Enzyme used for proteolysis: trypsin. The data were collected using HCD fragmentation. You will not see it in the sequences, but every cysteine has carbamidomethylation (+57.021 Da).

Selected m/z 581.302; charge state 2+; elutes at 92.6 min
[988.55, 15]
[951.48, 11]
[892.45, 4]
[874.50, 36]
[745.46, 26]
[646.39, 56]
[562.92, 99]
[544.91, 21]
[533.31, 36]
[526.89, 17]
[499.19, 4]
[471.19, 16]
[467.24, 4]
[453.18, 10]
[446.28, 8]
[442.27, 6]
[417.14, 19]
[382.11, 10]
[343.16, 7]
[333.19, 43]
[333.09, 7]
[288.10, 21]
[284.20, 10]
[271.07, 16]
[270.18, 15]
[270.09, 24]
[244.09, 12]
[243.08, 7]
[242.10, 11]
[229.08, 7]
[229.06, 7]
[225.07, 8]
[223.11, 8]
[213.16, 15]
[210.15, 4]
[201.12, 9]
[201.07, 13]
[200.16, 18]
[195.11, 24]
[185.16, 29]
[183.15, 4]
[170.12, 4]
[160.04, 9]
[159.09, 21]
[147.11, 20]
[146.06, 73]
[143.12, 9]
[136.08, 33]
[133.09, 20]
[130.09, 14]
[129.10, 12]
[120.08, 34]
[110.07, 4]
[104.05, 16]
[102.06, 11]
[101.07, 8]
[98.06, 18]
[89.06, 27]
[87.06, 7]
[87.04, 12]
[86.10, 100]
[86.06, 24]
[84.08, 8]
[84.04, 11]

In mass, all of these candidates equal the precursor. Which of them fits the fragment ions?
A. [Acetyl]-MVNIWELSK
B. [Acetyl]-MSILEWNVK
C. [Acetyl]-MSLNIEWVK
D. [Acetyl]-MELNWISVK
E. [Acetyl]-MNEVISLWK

Answer: E
The counts of b and y ions that match are 2 for A, 2 for B, 2 for C, 2 for D and 10 for E.

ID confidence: very strong, 99%
What each peak is:
Imm-E-H2O: 84.04
Imm-K-NH3: 84.08
Imm-L/I: 86.10
Imm-N: 87.06
Imm-E: 102.06
Imm-M: 104.05
y1-H2O: 129.10
y1-NH3: 130.09
a1: 146.06
y1: 147.11
Imm-W: 159.09
int VI-CO: 185.16
int IS: 201.12
int VI: 213.16
int NE: 244.09
b2-H2O: 270.09
b2-NH3: 271.07
b2: 288.10
y2: 333.19
int NEV: 343.16
b3: 417.14
y3: 446.28
b4-NH3: 499.19
y4: 533.31
y5: 646.39
y6: 745.46
y7: 874.50
y8: 988.55